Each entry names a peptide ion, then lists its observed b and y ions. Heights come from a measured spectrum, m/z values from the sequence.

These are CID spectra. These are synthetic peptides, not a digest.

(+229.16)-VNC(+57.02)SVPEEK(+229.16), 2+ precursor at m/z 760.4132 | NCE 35
731.4137	999 "y4"
789.4127	470 "b5"
690.3442	290 "b4"
505.3183	180 "y2"
1191.5876	170 "y8"
376.2757	160 "y1"
1015.5080	140 "b7"
830.4821	100 "y5"
1144.5505	100 "b8"
329.2386	90 "b1"
603.3122	90 "b3"
917.5141	90 "y6"
443.2816	80 "b2"
1077.5448	60 "y7"
634.3609	20 "y3"
415.7447	10 "y5^2"

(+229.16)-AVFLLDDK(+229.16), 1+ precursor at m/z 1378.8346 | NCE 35
1003.5662	999 "b7"
888.5392	609 "b6"
491.3027	310 "y2"
660.4282	300 "b4"
979.5662	270 "y6"
773.5123	250 "b5"
547.3442	230 "b3"
1078.6345	200 "y7"
606.3297	120 "y3"
719.4137	120 "y4"
832.4977	120 "y5"
400.2757	50 "b2"

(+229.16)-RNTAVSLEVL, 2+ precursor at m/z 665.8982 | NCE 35
550.8167	999 "b8^2"
600.3509	819 "b9^2"
601.3619	490 "b3"
486.2954	80 "b7^2"
1100.6261	80 "b8"
560.3290	40 "y5"
771.4675	40 "b5"
971.5836	40 "b7"
500.3142	30 "b2"
858.4995	30 "b6"
231.1703	20 "y2"
386.2713	20 "b1"
429.7534	20 "b6^2"
473.2970	10 "y4"

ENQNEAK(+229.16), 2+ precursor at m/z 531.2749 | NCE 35
447.3128	999 "y2"
376.2757	729 "y1"
690.3984	180 "y4"
615.2369	160 "b5"
576.3555	140 "y3"
409.7321	120 "y5^2"
686.2740	70 "b6"
466.7536	60 "y6^2"
486.1943	60 "b4"
372.1514	40 "b3"
244.0928	20 "b2"
818.4570	20 "y5"
345.7028	10 "y4^2"

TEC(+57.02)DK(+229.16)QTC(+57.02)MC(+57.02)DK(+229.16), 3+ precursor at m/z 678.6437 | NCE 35
651.3333	999 "y3"
782.3738	549 "y4"
942.4045	430 "y5"
491.3027	360 "y2"
902.4167	320 "y10^2"
376.2757	280 "y1"
626.7786	210 "b8^2"
822.4014	210 "y9^2"
1043.4521	200 "y6"
764.8879	190 "y8^2"
522.2297	170 "y6^2"
991.4716	170 "b6"
863.4130	160 "b5"
471.7059	140 "y5^2"
546.7633	140 "b7^2"
829.8276	120 "b11^2"
496.2394	100 "b6^2"
772.3141	100 "b10^2"
1092.5193	100 "b7"
692.2988	90 "b9^2"
586.2590	80 "y7^2"
506.1552	70 "b4"
391.1282	60 "b3"
231.0975	50 "b2"
326.1703	40 "y3^2"
432.2101	30 "b5^2"
1171.5107	30 "y7"
1252.5499	30 "b8"
966.9380	10 "y11^2"

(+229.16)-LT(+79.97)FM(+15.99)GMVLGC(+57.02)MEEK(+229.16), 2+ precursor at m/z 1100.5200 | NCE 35
1006.4340	999 "b6"
982.4535	239 "y6"
376.2757	228 "y1"
1382.6680	185 "y10"
524.2683	152 "b2"
875.3936	109 "b5"
925.4321	98 "y5"
1194.6060	98 "y8"
1676.7717	98 "y12"
1325.6465	76 "y9"
765.4014	65 "y4"
818.3721	65 "b4"
1529.7034	65 "y11"
505.3183	54 "y2"
343.2543	43 "b1"
671.3367	43 "b3"
929.3965	43 "y13^2"
1218.5865	43 "b8"
1824.7643	43 "b13"
634.3609	33 "y3"
838.8895	33 "y12^2"
1105.5024	22 "b7"
1275.6080	22 "b9"
1695.7217	22 "b12"
597.8066	11 "y8^2"

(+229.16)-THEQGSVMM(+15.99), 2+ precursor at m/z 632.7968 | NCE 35
550.2738	999 "b8^2"
484.7536	728 "b7^2"
968.4999	703 "b7"
297.0937	382 "y2"
435.2194	259 "b6^2"
1099.5404	259 "b8"
597.3194	197 "b3"
725.3780	185 "b4"
869.4315	173 "b6"
468.2768	160 "b2"
391.7034	123 "b5^2"
467.6915	111 "y8^2"
540.2156	86 "y5"
363.1926	74 "b4^2"
782.3994	74 "b5"
396.1621	62 "y3"
668.2742	62 "y6"
483.1942	49 "y4"
797.3168	37 "y7"
331.2179	12 "b1"
934.3757	12 "y8"